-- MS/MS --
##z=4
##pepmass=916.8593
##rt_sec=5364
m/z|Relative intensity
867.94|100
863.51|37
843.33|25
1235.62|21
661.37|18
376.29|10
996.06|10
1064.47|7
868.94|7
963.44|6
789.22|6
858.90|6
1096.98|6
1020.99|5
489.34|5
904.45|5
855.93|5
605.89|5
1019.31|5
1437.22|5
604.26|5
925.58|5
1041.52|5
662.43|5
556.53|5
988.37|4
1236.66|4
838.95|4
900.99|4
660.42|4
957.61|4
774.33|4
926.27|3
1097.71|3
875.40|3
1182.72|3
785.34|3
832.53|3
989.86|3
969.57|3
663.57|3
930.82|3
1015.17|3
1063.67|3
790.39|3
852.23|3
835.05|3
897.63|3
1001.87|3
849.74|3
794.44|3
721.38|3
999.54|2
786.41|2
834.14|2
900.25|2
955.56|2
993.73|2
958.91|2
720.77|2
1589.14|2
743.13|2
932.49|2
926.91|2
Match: [TMT6plex]-VTETEDDS[Phospho]DS[Phospho]DS[Phospho]DDDEDDVHVTIGDIK[TMT6plex]
Estimated probability: 0.95
Formula: C133[13C]8H223N32[15N]2O73P3 | Calculated mass: 3663.4205 Da | Bond coverage: 12 of 26 | Taxon: Homo sapiens | Measured neutral mass: 3663.408 Da | Order not shown by the fragments: V1-T4, E5-D6, S8-D9, S10-D11, S12-D14, D15-V21
Peak identities: y(1) (376.29), y(2) (489.34), y(3) (604.26), b(4) (660.42), y(4) (661.37), y(4) M+1 (662.43), y(5) (774.33), y(13)^2+ (843.33), y(6) (875.40), b(6) (904.45), b(7) (1019.31), y(16)^2+ (1041.52), y(18)^2+ (1182.72)

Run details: The sample material stems from Homo sapiens. Sample conditions: strain: HEK293T; material: cells; extract: phosphopeptide enrichment (Fe-NTA); fraction: 2. Digestion of the proteins employed trypsin. The spectra come from Orbitrap Fusion Lumos, and fragmentation was by CID. Fragments were measured at unit resolution, so match them within 0.5 m/z.